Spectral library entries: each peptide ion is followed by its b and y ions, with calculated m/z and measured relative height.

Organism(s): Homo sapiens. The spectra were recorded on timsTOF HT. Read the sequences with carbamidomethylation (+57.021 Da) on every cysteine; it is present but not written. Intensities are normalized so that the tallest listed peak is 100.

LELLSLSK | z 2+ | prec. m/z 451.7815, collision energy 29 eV
<peaks>
[234.145]=8 "y2"
[243.134]=18 "b2"
[347.229]=18 "y3"
[356.218]=8 "b3"
[434.261]=71 "y4"
[469.302]=4 "b4"
[547.345]=40 "y5"
[556.334]=7 "b5"
[660.429]=100 "y6"
[789.472]=41 "y7"
</peaks>

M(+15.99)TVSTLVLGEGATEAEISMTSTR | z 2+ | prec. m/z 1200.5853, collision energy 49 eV
<peaks>
[249.090]=33 "b2"
[348.159]=34 "b3"
[464.246]=40 "y4"
[536.238]=24 "b5"
[595.287]=32 "y5"
[649.323]=83 "b6"
[682.319]=34 "y6"
[748.391]=93 "b7"
[795.403]=40 "y7"
[861.475]=100 "b8"
[918.496]=14 "b9"
[924.445]=58 "y8"
[995.483]=20 "y9"
[1047.539]=24 "b10"
[1104.561]=27 "b11"
[1124.525]=38 "y10"
[1175.598]=33 "b12"
[1225.573]=28 "y11"
[1276.645]=35 "b13"
[1296.610]=23 "y12"
[1353.631]=36 "y13"
[1405.688]=20 "b14"
[1476.725]=24 "b15"
[1539.696]=18 "y15"
</peaks>

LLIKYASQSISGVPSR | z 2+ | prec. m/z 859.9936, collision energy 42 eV
<peaks>
[227.175]=38 "b2"
[340.259]=64 "b3"
[359.204]=100 "y3"
[458.272]=37 "y4"
[515.294]=60 "y5"
[602.326]=49 "y6"
[930.500]=28 "y9"
[1017.532]=74 "y10"
[1088.569]=21 "y11"
</peaks>

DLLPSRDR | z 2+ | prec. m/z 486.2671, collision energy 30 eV
<peaks>
[229.118]=11 "b2"
[290.146]=9 "y2"
[342.202]=6 "b3"
[526.287]=6 "b5"
[533.279]=7 "y4"
[630.332]=100 "y5"
[682.388]=11 "b6"
[743.416]=21 "y6"
[797.415]=51 "b7"
[856.500]=8 "y7"
</peaks>

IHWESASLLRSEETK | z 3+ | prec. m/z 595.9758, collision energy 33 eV
<peaks>
[248.160]=66 "y2"
[251.150]=38 "b2"
[297.142]=14 "y5++"
[375.193]=51 "y6++"
[377.203]=42 "y3"
[437.230]=39 "b3"
[462.732]=15 "b8++"
[488.277]=19 "y8++"
[566.272]=44 "b4"
[567.312]=35 "y10++"
[593.278]=25 "y5"
[597.325]=31 "b10++"
[610.828]=66 "y11++"
[653.304]=33 "b5"
[675.349]=93 "y12++"
[705.362]=31 "b12++"
[724.341]=19 "b6"
[749.379]=22 "y6"
[768.389]=100 "y13++"
[769.884]=23 "b13++"
[811.373]=25 "b7"
[820.407]=60 "b14++"
[836.918]=58 "y14++"
[862.463]=47 "y7"
[975.547]=19 "y8"
[1062.579]=17 "y9"
[1133.616]=28 "y10"
[1220.648]=58 "y11"
[1349.691]=22 "y12"
</peaks>

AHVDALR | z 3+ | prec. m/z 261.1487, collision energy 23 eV
<peaks>
[209.103]=48 "b2"
[288.203]=52 "y2"
[308.172]=53 "b3"
[359.240]=100 "y3"
[423.199]=56 "b4"
[474.267]=40 "y4"
[494.236]=60 "b5"
[573.336]=28 "y5"
</peaks>